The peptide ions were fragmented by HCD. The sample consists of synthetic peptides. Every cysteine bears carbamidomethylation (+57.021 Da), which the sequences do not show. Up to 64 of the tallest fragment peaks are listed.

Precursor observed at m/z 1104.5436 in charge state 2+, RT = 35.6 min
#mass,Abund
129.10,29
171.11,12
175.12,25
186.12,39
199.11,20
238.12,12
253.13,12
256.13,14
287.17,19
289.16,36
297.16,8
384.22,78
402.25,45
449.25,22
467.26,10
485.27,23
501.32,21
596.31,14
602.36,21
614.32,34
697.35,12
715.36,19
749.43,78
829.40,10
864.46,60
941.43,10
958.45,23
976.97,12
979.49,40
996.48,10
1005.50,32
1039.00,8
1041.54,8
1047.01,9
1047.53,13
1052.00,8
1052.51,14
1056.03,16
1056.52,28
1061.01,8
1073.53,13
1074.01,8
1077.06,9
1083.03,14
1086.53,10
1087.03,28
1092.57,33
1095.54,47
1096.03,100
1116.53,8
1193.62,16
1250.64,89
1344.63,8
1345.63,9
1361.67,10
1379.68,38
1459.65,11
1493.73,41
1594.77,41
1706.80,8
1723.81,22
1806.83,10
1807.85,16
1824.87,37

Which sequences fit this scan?
- PTGKTETNEGTLDDFTVINR (99%)

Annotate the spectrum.
175.12 [y1], 289.16 [y2], 402.25 [y3], 501.32 [y4], 602.36 [y5], 749.43 [y6], 864.46 [y7], 979.49 [y8], 1092.57 [y9], 1193.62 [y10], 1250.64 [y11], 1379.68 [y12], 1493.73 [y13], 1594.77 [y14], 1723.81 [y15], 1824.87 [y16], 976.97 [y17++], 1005.50 [y18++], 1056.03 [y19++], 199.11 [b2], 256.13 [b3], 384.22 [b4], 485.27 [b5], 614.32 [b6], 715.36 [b7], 829.40 [b8], 958.45 [b9], 1116.53 [b11], 1344.63 [b13], 1459.65 [b14], 1806.83 [b17], 1361.67 [y12-H2O], 1706.80 [y15-NH3], 1807.85 [y16-NH3], 996.48 [y18-H2O++], 1047.01 [y19-H2O++], 238.12 [b3-H2O], 467.26 [b5-H2O], 596.31 [b6-H2O], 697.35 [b7-H2O], 941.43 [b9-NH3], 171.11 [a2], 1095.54 [p-H2O++], 1096.03 [p-NH3++], 186.12 [int GK], 287.17 [int TGK], 1056.52 [y19++ 13C], 1345.63 [b13 13C]

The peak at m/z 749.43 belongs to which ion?
The ion y6 accounts for m/z 749.43: the last 6 residues (FTVINR), charge 1+.